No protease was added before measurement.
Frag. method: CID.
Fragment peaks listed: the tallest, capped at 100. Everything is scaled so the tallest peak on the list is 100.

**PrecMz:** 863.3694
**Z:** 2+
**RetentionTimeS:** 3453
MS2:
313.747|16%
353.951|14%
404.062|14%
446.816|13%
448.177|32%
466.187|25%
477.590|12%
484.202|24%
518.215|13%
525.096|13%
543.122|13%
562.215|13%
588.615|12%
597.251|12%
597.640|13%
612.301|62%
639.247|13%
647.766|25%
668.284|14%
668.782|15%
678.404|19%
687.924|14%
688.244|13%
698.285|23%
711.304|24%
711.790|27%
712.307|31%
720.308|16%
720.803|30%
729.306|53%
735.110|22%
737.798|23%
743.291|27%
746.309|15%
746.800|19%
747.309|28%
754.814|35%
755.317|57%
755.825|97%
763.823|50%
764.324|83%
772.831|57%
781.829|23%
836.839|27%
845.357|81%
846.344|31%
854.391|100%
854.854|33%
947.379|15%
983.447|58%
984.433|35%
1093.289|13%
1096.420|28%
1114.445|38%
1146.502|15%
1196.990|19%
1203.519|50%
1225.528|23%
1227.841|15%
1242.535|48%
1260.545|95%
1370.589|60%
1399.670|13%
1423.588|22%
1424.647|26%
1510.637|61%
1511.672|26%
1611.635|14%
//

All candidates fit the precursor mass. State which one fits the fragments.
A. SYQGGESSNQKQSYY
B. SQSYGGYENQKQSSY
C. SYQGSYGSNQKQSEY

Candidate B: SQSYGGYENQKQSSY. Matched b and y ions: 1 for A, 18 for B and 4 for C.

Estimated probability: 99%
Matched peaks:
484.202: y4
612.301: y5 +K
854.391: y7 +NQ
983.447: y8 +E
1146.502: y9 +Y
1203.519: y10 +G
1260.545: y11 +G
1423.588: y12 +Y
712.307: y12(2+)
1510.637: y13 +S
755.825: y13(2+)
466.187: b4
743.291: b7 +GGY
1114.445: b10 +ENQ
1242.535: b11 +K
1370.589: b12 +Q
729.306: b13(2+) +S
772.831: b14(2+) +S
747.309: y13-17(2+)
448.177: b4-18
562.215: b6-18
1096.420: b10-18
1225.528: b11-17
720.308: b13-18(2+)
720.803: b13-17(2+)
763.823: b14-18(2+)
764.324: b14-17(2+)
854.854: precursor-17(2+)